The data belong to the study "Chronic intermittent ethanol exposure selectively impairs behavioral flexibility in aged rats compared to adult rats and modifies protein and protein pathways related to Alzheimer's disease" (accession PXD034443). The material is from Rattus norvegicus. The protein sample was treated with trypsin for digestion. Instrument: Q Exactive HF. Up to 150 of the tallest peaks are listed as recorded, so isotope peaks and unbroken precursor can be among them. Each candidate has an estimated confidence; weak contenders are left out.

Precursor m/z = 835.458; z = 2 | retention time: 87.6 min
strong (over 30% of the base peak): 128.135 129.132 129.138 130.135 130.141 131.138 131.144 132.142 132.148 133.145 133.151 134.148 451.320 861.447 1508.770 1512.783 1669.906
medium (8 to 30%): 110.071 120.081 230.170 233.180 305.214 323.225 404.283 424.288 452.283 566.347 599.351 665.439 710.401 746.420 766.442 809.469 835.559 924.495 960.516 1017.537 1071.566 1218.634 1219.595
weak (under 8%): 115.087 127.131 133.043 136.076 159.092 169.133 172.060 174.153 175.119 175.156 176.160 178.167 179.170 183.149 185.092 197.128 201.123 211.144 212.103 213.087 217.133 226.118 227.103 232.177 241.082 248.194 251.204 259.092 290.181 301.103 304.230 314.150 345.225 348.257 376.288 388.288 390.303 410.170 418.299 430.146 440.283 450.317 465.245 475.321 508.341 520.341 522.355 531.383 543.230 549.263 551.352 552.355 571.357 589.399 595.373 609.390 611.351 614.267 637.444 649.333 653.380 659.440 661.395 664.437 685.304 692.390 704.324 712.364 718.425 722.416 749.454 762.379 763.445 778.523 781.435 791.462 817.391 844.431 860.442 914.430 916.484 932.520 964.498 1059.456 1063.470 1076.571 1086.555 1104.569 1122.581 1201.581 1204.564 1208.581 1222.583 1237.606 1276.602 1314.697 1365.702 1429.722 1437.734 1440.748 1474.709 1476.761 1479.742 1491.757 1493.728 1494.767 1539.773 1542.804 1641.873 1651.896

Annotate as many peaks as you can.
m/z 451.320: y1
m/z 566.347: y2
m/z 653.380: y3
m/z 710.401: y4
m/z 809.469: y5
m/z 924.495: y6
m/z 1071.566: y7
m/z 1218.634: y8
m/z 452.283: b1
m/z 599.351: b2
m/z 746.420: b3
m/z 861.447: b4
m/z 960.516: b5
m/z 1017.537: b6
m/z 1104.569: b7
m/z 1219.595: b8
m/z 692.390: y4-H2O
m/z 791.462: y5-H2O
m/z 1086.555: b7-H2O
m/z 1201.581: b8-H2O
m/z 424.288: a1
m/z 571.357: a2
m/z 718.425: a3
m/z 932.520: a5
m/z 1076.571: a7
m/z 1669.906: parent
m/z 410.170: int FFD
m/z 120.081: imm. F
m/z 305.214: whole tag
m/z 127.131: reporter ion
m/z 128.135: reporter ion
m/z 129.132: reporter ion
m/z 129.138: reporter ion
m/z 130.135: reporter ion
m/z 130.141: reporter ion
m/z 131.138: reporter ion
m/z 131.144: reporter ion
m/z 132.142: reporter ion
m/z 132.148: reporter ion
m/z 133.145: reporter ion
m/z 133.151: reporter ion
m/z 134.148: reporter ion

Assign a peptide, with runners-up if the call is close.
[+304.2071]-FFFDVGSN[+0.9840]K[+304.2071] - high